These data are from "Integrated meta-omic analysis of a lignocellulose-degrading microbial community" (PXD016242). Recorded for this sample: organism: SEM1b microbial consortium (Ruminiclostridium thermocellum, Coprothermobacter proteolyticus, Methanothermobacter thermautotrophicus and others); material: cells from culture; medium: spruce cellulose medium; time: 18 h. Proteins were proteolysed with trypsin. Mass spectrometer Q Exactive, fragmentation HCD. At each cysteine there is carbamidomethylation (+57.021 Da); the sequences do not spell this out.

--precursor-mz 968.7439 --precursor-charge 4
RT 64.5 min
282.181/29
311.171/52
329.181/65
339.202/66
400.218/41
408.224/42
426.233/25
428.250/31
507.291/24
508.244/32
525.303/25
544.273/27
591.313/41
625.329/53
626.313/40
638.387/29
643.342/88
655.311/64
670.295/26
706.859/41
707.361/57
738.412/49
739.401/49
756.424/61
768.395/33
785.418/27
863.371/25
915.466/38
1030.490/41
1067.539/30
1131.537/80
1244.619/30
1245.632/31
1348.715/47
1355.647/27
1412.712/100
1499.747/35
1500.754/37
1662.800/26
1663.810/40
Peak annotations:
508.244 y_4+
655.311 y_5+ +F
768.395 y_6+ +I
915.466 y_7+ +F
1030.490 y_8+ +D
1131.537 y_9+ +T
1244.619 y_10+ +I
1412.712 y_12+ +PA
706.859 y_12++
1499.747 y_13+ +S
1662.800 y_14+ +Y
329.181 b_3+ +NTL
400.218 b_4+ +A
544.273 b_6+ +SG
643.342 b_7+ +V
756.424 b_8+ +I
591.313 y_5-CH4SO+
1067.539 y_9-CH4SO+
1348.715 y_12-CH4SO+
311.171 b_3-H2O+
625.329 b_7-H2O+
626.313 b_7-NH3+
738.412 b_8-H2O+
739.401 b_8-NH3+
282.181 int(PAI)
339.202 int(IPQ)
426.233 int(PQIS)
428.250 int(QISV)
525.303 int(PQISV)
638.387 int(PQISVI)
707.361 y_12++ 13C
1245.632 y_10+ 13C
1500.754 y_13+ 13C
1663.810 y_14+ 13C
Proposed sequence: NTLASGVIPQISVIM(+15.99)GPCAGGAVYSPAITDFIFM(+15.99)VDK [very likely]
Modified residues: oxidation on M15 and oxidation on M34
Error: +5.6 ppm
Share of listed intensity explained: 90%
Bonds covered: 15 of 36
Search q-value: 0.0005
Observed mass: 3870.946 Da